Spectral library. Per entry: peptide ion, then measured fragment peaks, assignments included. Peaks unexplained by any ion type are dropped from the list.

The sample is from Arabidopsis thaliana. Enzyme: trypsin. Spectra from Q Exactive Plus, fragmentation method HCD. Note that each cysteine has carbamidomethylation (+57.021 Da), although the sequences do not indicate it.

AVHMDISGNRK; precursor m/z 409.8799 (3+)
104.053 : 13 imm. M
110.072 : 100 imm. H
112.087 : 10 imm. R-NH3
129.102 : 74 y1-H2O
130.086 : 19 y1-NH3
143.118 : 89 a2
147.113 : 29 y1
171.112 : 18 b2
281.157 : 11 y5 2+
290.165 : 9 b3-H2O
308.172 : 18 b3
384.132 : 30 internal HMD
415.207 : 9 internal SGNR
457.251 : 11 y4-NH3
474.278 : 30 y4
554.237 : 22 b5
561.309 : 43 y5
789.417 : 11 y7
920.455 : 8 y8
Match confidence: confident, 99%

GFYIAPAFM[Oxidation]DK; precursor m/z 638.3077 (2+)
120.081 : 21 imm. F
129.102 : 4 y1-H2O
130.086 : 2 y1-NH3
136.076 : 100 imm. Y
141.102 : 4 internal AP-CO
147.113 : 3 y1
169.097 : 9 internal AP
177.102 : 19 a2
205.097 : 13 b2
240.134 : 3 internal APA
249.160 : 16 internal YI-CO
262.140 : 5 y2
277.155 : 5 internal YI
283.144 : 2 internal FY-CO
295.111 : 2 internal FM[Oxidation]
311.139 : 1 internal FY
316.165 : 7 internal PAF
345.176 : 7 y3-CH4SO
362.670 : 4 y6 2+
368.160 : 16 b3
387.203 : 2 internal APAF
409.175 : 7 y3
410.137 : 2 internal FM[Oxidation]D
463.200 : 3 internal PAFM[Oxidation]
492.245 : 9 y4-CH4SO
556.244 : 8 y4
563.281 : 3 y5-CH4SO
578.227 : 3 internal PAFM[Oxidation]D
627.279 : 3 y5
660.334 : 25 y6-CH4SO
706.321 : 1 y6-H2O
724.333 : 17 y6
731.371 : 14 y7-CH4SO
777.357 : 1 y7-H2O
795.370 : 9 y7
844.454 : 2 y8-CH4SO
908.454 : 2 y8
Match confidence: confident, 99%

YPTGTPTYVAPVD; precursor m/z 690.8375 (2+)
136.075 : 48 imm. Y
233.111 : 26 y2
238.118 : 7 internal PTG-H2O
256.128 : 6 internal PTG
261.123 : 7 b2
268.165 : 11 internal VAP
312.155 : 6 y3-H2O
330.165 : 100 y3
334.175 : 6 a3
344.159 : 18 b3-H2O
357.176 : 16 internal PTGT
362.170 : 24 b3
401.203 : 14 y4
419.190 : 5 b4
461.238 : 17 internal PTYV
492.246 : 8 a5
502.227 : 14 b5-H2O
520.239 : 14 b5
532.276 : 9 internal PTYVA
682.320 : 4 precursor-NH3 2+
700.328 : 24 b7-H2O
718.340 : 14 b7
853.407 : 7 a8
863.392 : 19 b8-H2O
881.402 : 22 b8
962.457 : 9 b9-H2O
980.470 : 11 b9
1033.494 : 7 b10-H2O
1051.505 : 7 b10
Match confidence: confident, 99%